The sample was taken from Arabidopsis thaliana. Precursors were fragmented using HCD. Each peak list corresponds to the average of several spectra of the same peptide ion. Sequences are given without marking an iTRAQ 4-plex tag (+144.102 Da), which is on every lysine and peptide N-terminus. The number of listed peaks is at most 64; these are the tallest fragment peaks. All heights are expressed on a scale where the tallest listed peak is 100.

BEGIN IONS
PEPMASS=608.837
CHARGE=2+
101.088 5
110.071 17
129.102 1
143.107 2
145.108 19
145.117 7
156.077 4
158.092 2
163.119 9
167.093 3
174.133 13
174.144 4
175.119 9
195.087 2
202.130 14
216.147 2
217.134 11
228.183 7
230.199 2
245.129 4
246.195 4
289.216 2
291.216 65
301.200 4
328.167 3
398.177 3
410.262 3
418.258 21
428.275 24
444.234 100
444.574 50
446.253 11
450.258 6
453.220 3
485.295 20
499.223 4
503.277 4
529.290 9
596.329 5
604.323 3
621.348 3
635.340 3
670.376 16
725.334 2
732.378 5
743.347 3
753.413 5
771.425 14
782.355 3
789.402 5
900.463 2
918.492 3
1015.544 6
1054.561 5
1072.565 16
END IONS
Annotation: {"291.22": "y1 +K", "428.28": "y2 +H", "485.30": "y3 +G", "670.38": "y5 +GQ", "771.43": "y6 +T", "918.49": "y7 +F", "1015.54": "y8 +P", "202.13": "b1 +G", "446.25": "b3 +PF", "604.32": "b5 +TG", "732.38": "b6 +Q", "789.40": "b7 +G", "410.26": "y2-H2O", "596.33": "y4-NH3", "753.41": "y6-H2O", "529.29": "b4-H2O", "418.26": "a3", "167.09": "GH-CO internal", "195.09": "GH internal", "217.13": "PF-CO internal", "245.13": "PF internal", "110.07": "imm(H)", "145.11": "cleaved tag"}
Match: GPFTGQGHK (almost certain)
Modified residues: only the fixed ones
Formula: C49[13C]6H85N15[15N]2O14
Monoisotopic mass: 1215.6604 Da
Explained intensity: 49%
Backbone bonds with an ion: 8 of 8
Protein match: Photosystem I P700 chlorophyll a apoprotein A1 (psaA, P56766)
Taxon: Arabidopsis thaliana
Order not fixed by the main ion series: none